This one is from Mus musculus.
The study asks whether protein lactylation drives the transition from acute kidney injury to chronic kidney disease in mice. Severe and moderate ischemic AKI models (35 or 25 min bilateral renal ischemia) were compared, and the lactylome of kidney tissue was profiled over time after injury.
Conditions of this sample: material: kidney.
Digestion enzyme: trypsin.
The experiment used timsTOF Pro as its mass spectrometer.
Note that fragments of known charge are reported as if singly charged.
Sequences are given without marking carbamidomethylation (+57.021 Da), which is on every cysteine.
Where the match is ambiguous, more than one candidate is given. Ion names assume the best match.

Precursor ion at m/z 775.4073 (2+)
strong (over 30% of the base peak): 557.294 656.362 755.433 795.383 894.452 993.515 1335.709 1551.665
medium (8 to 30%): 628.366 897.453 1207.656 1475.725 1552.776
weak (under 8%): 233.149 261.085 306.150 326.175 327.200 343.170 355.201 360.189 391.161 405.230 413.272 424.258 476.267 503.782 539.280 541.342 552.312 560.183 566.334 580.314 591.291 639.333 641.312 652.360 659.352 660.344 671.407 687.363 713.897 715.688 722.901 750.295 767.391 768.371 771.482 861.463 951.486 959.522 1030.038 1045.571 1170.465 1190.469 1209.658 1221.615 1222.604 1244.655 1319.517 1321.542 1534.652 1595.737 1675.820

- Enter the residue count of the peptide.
  13 residues long.

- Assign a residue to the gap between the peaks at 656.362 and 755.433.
  The separation is 99.071, consistent with valine (V) at residue mass 99.068.

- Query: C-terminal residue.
  That is arginine (R).

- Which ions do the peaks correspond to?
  {"y3": 405.230, "y4": 476.267, "y5": 591.291, "y7": 795.383, "y8": 894.452, "y9": 993.515, "y10": 1207.656, "y11": 1335.709, "b4": 557.294, "b5": 656.362, "b6": 755.433, "b8": 959.522, "b11": 1244.655, "y11-H2O²⁺": 659.352, "b4-H2O": 539.280, "b5-NH3": 639.333, "a5": 628.366, "int GFDA": 391.161}

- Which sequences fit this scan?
    DVQK[hydroxyisobutyryl]VVGFDAVMR, fairly confident

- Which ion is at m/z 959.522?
  The identity of the m/z 959.522 peak is b8: the first 8 residues (DVQKVVGF), charge 1+.

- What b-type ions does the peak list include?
  b4, b5, b6, b8 and b11.

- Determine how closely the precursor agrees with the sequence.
  The expected m/z is 775.4058, making the error +2.0 ppm.